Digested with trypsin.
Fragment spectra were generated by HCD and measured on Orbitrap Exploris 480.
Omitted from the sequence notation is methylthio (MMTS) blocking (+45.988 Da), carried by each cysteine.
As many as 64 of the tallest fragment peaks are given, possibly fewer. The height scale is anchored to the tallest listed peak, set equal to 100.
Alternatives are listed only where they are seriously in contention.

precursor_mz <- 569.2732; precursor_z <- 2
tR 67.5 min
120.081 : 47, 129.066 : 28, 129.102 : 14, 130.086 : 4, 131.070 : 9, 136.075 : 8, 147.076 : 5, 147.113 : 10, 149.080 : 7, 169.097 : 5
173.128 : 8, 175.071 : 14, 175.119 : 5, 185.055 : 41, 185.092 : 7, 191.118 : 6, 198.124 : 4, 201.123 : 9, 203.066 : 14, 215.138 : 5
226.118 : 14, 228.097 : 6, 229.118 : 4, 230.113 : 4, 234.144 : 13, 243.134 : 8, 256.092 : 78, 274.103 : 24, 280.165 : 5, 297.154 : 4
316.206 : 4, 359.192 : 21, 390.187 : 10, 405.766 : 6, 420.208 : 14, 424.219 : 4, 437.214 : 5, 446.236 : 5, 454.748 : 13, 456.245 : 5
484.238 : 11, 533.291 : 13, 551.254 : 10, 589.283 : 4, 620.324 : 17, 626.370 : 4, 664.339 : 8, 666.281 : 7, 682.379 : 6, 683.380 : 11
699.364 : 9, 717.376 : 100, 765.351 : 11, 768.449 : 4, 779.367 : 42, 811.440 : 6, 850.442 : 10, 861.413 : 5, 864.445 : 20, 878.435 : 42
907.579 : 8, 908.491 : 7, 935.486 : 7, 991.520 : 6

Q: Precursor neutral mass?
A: 1136.532 Da, calculated as (m/z − 1.00728) × 2.

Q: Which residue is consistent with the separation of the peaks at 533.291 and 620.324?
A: Taking the difference yields 87.033, in agreement with serine (S), residue mass 87.032.

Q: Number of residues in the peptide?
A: 11 residues in total.

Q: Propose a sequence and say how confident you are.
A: DSAFPSLGESK (secure, 99%)

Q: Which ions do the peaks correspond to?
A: 120.081: imm F, 129.102: y1-18, 130.086: y1-17, 147.113: y1, 173.128: int SL-28, 175.071: a2, 185.055: b2-18, 185.092: int PS, 201.123: int SL, 203.066: b2, 234.144: y2, 256.092: b3-18, 274.103: b3, 359.192: y7^2, 420.208: y4, 484.238: int PSLGE, 533.291: y5, 620.324: y6, 699.364: y7-18, 717.376: y7, 864.445: y8, 935.486: y9

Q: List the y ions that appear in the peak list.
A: y1, y2, y4, y5, y6, y7, y8 and y9.

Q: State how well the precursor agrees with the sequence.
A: The error is -2.7 ppm, given a calculated m/z of 569.2748.

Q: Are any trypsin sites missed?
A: Count: 0.

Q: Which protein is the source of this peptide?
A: RNA helicase (Mp_5g09990, A0AAF6BGS3), residues 327 to 337 (shared; other genes: 1).